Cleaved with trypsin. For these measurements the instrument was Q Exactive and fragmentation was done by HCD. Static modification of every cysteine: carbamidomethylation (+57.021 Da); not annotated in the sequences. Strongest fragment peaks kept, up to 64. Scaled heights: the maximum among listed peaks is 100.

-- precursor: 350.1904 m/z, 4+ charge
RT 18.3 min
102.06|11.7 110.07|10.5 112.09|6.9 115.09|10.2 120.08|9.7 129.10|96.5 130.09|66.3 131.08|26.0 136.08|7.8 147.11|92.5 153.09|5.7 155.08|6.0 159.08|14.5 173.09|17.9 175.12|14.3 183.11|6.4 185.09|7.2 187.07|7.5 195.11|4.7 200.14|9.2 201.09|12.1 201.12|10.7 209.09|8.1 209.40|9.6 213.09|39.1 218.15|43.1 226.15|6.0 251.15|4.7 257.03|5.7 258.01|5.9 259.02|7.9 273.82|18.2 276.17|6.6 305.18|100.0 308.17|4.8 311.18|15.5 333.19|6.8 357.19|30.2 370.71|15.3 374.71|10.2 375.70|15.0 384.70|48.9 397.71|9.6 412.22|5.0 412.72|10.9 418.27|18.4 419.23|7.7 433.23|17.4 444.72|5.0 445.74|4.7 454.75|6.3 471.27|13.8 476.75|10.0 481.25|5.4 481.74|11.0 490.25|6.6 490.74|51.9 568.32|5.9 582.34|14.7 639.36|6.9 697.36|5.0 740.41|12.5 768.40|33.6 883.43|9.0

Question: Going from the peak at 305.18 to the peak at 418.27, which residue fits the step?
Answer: That is a gap of 113.09, so it matches leucine or isoleucine (L/I) (residue mass 113.08).

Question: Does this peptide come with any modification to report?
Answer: Nope.

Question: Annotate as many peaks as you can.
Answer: y1 = 147.11 | y2 = 218.15 | y3 = 305.18 | y3++ = 153.09 | y4 = 418.27 | b2 = 201.09 | b3 = 357.19 | b5 = 582.34 | b6 = 639.36 | b7 = 768.40 | b7++ = 384.70 | b8++ = 433.23 | b9++ = 490.74 | y1-H2O = 129.10 | y1-NH3 = 130.09 | y2-H2O = 200.14 | y2-NH3 = 201.12 | b6-H2O++ = 311.18 | b7-H2O++ = 375.70 | b9-H2O++ = 481.74 | a2 = 173.09 | a7 = 740.41 | int SA-CO = 131.08 | int SA = 159.08 | int PD-CO = 185.09 | int GE = 187.07 | int PD = 213.09 | int PK = 226.15 | int PKGE = 412.22 | E immonium = 102.06 | R-NH3 immonium = 112.09

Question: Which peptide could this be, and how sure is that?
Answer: AERPKGEPDISAK (0.99)

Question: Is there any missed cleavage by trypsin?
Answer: 1 altogether: after K5.

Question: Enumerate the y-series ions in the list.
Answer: y1, y2, y3 and y4.

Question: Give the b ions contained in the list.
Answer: b2, b3, b5, b6, b7, b8 and b9.

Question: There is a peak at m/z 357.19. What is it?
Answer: At m/z 357.19 the ion is b3, which denotes the first 3 residues (AER), charge 1+.